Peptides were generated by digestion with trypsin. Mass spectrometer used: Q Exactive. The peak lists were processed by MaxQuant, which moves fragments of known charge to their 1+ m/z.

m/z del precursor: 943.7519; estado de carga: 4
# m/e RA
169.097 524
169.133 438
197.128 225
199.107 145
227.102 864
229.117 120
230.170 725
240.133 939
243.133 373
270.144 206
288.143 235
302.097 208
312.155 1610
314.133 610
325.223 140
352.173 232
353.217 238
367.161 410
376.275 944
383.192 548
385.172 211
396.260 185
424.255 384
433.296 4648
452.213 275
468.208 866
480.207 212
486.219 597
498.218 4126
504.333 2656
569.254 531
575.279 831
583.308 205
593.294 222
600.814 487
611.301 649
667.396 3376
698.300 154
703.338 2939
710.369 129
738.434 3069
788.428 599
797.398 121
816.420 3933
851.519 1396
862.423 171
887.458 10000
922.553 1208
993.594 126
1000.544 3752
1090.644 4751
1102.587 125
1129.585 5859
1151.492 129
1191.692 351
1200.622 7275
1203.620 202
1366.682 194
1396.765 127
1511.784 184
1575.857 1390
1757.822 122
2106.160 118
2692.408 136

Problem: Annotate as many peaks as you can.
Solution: y1 +K(tmt) at 376.275; y2 +G at 433.296; y3 +A at 504.333; y4 +Y at 667.396; y5 +A at 738.434; y6 +L at 851.519; y7 +A at 922.553; y8 +A at 993.594; y9 +P at 1090.644; y10 +T at 1191.692; y14 at 1575.857; y14(2+) at 788.428; b3 +(tmt)-C(cam)GQ at 575.279; b4 +Q at 703.338; b5 +L at 816.420; b6 +A at 887.458; b7 +I at 1000.544; b8 +E at 1129.585; b9 +A at 1200.622; int. AP at 169.097; int. PV-CO at 169.133; int. PV at 197.128; int. TP at 199.107; int. PE at 227.102; int. DL at 229.117; int. PAA at 240.133; int. IE at 243.133; int. ATP at 270.144; int. DAD at 302.097; int. PVD at 312.155; int. PES at 314.133; int. PAAL at 353.217; int. APVD at 383.192; int. PESA at 385.172; int. PAALA at 424.255; int. PESAT at 486.219; int. PVDAD at 498.218; int. PVDADL at 611.301; whole tag at 230.170

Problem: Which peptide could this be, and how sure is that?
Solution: (tmt)-C(cam)GQQLAIEAPVDADLVSTVPESATPAALAYAGK(tmt)
Confidence: high

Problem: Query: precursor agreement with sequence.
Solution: Using the theoretical m/z of 943.7524, one obtains an error of -0.6 ppm.

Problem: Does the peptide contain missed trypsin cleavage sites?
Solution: No, none.

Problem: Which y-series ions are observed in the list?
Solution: y1, y2, y3, y4, y5, y6, y7, y8, y9, y10 and y14.